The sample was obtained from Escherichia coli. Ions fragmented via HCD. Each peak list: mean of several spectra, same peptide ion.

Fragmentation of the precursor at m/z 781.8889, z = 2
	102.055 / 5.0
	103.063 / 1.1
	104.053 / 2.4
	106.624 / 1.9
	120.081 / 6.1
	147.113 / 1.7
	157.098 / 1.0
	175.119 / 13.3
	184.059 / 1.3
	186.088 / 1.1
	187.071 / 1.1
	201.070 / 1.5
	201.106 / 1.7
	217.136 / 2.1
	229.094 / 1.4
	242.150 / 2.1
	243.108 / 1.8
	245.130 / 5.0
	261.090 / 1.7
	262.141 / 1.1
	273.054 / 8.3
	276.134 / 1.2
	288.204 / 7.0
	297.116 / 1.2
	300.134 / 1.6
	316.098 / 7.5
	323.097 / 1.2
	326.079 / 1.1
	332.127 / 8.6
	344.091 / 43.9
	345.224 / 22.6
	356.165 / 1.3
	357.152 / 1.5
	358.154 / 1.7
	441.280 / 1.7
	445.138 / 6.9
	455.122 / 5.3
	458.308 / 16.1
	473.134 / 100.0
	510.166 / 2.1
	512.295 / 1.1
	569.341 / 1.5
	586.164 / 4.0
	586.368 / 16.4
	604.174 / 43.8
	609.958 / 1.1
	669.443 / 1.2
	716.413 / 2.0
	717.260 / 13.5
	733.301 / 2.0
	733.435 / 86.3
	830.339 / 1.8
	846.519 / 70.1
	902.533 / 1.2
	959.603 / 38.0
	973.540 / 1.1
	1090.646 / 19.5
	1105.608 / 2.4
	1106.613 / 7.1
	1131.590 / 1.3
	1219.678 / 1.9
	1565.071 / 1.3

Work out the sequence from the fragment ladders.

The neutral mass calculated from the precursor m/z 781.8889 and charge 2+ is 1561.763 Da.

y series read C-terminus first; origin at water plus a proton (19.018):
y1 175.119: +156.101 = R
y2 288.204: +113.085 = L/I
y3 345.224: +57.020 = G
y4 458.308: +113.084 = L/I
y5 586.368: +128.060 = Q
y6 733.435: +147.067 = F
y7 846.519: +113.084 = L/I
y8 959.603: +113.084 = L/I
y9 1090.646: +131.043 = M
y10 1219.678: +129.032 = E
From the final y ion to the whole peptide (MH+): 343.09 = unidentified residues

b ions read from the N-terminal end; the starting point is a proton (1.007):
b(n) 273.054: +272.047 = unidentified residues
b(n) 344.091: +71.037 = A
b(n) 473.134: +129.043 = E
b(n) 604.174: +131.040 = M
b(n) 717.260: +113.086 = L/I
b(n) 830.339: +113.079 = L/I

Partial sequence: [272.047]AEMLLFQLGLR. I and L are not distinguished.

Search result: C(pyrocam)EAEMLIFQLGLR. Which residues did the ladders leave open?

- C(pyrocam)E: calculated 272.047, observed 272.047
Calculated mass 1561.763 Da; observed 1561.763 Da.

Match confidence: near certain
Fragment annotation: 175.119 y1, 288.204 y2, 345.224 y3, 458.308 y4, 586.368 y5, 733.435 y6, 846.519 y7, 959.603 y8, 1090.646 y9, 1219.678 y10, 273.054 b2, 344.091 b3, 473.134 b4, 604.174 b5, 717.260 b6, 830.339 b7, 441.280 y4-NH3, 569.341 y5-NH3, 716.413 y6-NH3, 326.079 b3-H2O, 455.122 b4-H2O, 586.164 b5-H2O, 316.098 a3, 445.138 a4, 217.136 internal ML-CO, 242.150 internal QL, 245.130 internal ML, 261.090 internal EM, 276.134 internal FQ, 332.127 internal AEM, 102.055 imm. E, 104.053 imm. M, 120.081 imm. F